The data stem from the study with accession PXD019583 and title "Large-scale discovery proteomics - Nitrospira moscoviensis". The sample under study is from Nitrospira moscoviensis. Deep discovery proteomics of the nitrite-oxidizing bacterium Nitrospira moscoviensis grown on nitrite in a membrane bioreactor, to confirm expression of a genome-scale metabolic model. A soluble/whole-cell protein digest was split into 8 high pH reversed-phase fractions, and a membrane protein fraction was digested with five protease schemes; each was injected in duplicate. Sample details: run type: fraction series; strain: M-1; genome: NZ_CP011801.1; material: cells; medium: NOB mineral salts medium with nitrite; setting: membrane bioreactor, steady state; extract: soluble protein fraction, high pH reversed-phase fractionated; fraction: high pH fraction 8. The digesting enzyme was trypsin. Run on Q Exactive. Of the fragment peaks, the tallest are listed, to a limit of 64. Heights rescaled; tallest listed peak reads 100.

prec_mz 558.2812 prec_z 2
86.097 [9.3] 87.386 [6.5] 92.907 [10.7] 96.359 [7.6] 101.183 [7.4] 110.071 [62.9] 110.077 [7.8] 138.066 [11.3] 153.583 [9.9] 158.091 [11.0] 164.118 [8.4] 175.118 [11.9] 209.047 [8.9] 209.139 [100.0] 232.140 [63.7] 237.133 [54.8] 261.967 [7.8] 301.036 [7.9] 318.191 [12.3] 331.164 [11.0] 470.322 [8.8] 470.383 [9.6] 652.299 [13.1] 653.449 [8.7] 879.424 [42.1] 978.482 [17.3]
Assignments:
- 175.118: y_1
- 232.140: y_2
- 652.299: y_6
- 879.424: y_8
- 978.482: y_9
- 237.133: b_2
- 158.091: y_1-NH3
- 318.191: b_3-H2O
- 209.139: a_2
- 110.071: H immonium
Proposed sequence: HVVQSAFDGR
Estimated confidence: confident
PTMs: none
Chemical formula: C48H74N16O15
Mass error: -3.7 ppm
Share of listed intensity explained: 73%
Bond coverage: 5 of 9
Taxon: Nitrospira moscoviensis
Order taken from the database: V3-Q4, S5-D8